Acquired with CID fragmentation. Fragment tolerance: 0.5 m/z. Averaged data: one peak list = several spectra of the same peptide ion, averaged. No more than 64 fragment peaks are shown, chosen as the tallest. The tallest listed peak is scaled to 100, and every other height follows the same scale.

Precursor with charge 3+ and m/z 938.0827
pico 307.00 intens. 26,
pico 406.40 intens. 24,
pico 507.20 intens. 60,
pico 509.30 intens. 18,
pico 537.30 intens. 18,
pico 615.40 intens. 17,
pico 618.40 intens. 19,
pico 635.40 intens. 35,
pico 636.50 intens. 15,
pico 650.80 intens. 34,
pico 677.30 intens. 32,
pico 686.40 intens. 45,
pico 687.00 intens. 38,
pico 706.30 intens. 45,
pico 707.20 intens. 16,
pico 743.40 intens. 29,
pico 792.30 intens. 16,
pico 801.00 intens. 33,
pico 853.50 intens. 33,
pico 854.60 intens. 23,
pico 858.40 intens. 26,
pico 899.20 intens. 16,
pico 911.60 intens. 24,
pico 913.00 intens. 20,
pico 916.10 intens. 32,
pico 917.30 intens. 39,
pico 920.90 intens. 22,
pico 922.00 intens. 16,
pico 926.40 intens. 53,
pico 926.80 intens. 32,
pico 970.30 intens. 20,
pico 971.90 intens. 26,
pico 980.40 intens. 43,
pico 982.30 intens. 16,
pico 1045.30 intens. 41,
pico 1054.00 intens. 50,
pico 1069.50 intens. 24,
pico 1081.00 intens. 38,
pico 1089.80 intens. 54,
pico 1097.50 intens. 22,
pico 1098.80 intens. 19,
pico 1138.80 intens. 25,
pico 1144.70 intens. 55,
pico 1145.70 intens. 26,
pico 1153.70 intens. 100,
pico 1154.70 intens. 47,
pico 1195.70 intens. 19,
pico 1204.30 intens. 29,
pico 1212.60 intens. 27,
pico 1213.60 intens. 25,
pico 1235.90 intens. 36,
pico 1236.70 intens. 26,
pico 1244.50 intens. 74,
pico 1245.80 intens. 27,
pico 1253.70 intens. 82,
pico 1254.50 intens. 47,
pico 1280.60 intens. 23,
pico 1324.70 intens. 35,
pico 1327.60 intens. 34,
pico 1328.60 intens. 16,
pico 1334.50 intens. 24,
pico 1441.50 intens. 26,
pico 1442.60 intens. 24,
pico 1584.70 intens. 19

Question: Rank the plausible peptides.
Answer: RPSPVQTGM(+15.99)VC(+57.02)AANDDDEFAQTVC(+57.02)K
Estimated confidence: almost certain

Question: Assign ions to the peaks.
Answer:
- 1153.70: b21^2+
- 1253.70: b23^2+
- 507.20: y4
- 1144.70: b21-18^2+
- 1089.80: b20^2+
- 1054.00: b19^2+
- 706.30: y6
- 686.40: b13^2+
- 980.40: b18^2+
- 1324.70: b24-18^2+
- 635.40: y5
- 650.80: b12^2+
- 1327.60: y11
- 801.00: b15^2+
- 853.50: y7
- 916.10: b17^2+
- 743.40: b14^2+
- 1204.30: b22^2+
- 1212.60: y10
- 1441.50: y12
- 858.40: b16^2+
- 971.90: b18-17^2+ or b18-18^2+
- 1213.60: y10 iso1
- 1138.80: y20^2+
- 406.40: y3
- 1442.60: y12 iso1
- 1069.50: b10
- 854.60: y7 iso1
- 1097.50: y9
- 913.00: y16-18^2+
- 618.40: y5-17
- 537.30: b5
- 615.40: b11^2+
- 707.20: y6 iso1
- 636.50: y5 iso1

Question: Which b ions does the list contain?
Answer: b5, b10, b11, b12, b13, b14, b15, b16, b17, b18, b19, b20, b21, b22 and b23.

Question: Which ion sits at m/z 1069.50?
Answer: The peak at m/z 1069.50 belongs to b10, i.e. the first 10 residues (RPSPVQTGMV), charge 1+.

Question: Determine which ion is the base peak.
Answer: Peak m/z 1153.70 -> b21^2+: the first 21 residues (RPSPVQTGMVCAANDDDEFAQ), charge 2+.

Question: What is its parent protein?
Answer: UDP-glucose:glycoprotein glucosyltransferase (gpt1, Q09140), residues 479 to 503.